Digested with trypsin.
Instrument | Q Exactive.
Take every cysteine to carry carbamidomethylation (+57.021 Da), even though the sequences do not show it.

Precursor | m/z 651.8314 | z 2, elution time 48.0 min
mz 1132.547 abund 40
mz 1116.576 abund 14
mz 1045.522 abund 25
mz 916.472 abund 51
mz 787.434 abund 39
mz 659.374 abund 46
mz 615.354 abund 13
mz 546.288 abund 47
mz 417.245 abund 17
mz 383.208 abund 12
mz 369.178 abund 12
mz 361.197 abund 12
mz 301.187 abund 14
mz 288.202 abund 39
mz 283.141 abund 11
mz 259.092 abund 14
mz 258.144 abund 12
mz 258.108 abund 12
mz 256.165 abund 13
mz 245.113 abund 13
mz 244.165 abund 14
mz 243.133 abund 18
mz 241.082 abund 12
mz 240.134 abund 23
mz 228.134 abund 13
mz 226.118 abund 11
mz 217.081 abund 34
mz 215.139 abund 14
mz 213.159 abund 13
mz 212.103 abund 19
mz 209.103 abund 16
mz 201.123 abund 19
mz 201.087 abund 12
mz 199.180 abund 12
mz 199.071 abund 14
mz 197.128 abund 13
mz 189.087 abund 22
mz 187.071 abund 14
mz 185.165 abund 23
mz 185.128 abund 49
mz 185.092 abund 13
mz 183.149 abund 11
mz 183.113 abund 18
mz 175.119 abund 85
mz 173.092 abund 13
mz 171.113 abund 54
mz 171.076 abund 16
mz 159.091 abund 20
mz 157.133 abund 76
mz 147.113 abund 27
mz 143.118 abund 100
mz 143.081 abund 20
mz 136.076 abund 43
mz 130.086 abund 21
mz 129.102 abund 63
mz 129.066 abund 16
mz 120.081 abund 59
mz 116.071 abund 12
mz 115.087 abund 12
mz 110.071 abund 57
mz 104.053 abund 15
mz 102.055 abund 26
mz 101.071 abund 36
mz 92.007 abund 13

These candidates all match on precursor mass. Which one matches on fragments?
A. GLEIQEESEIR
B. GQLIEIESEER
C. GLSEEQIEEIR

C (GLSEEQIEEIR).

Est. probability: 0.99
Ion assignments:
m/z 175.119: y1
m/z 288.202: y2
m/z 417.245: y3
m/z 546.288: y4
m/z 659.374: y5
m/z 787.434: y6
m/z 916.472: y7
m/z 1045.522: y8
m/z 1132.547: y9
m/z 171.113: b2
m/z 258.144: b3
m/z 240.134: b3-H2O
m/z 369.178: b4-H2O
m/z 143.118: a2
m/z 101.071: imm Q
m/z 102.055: imm E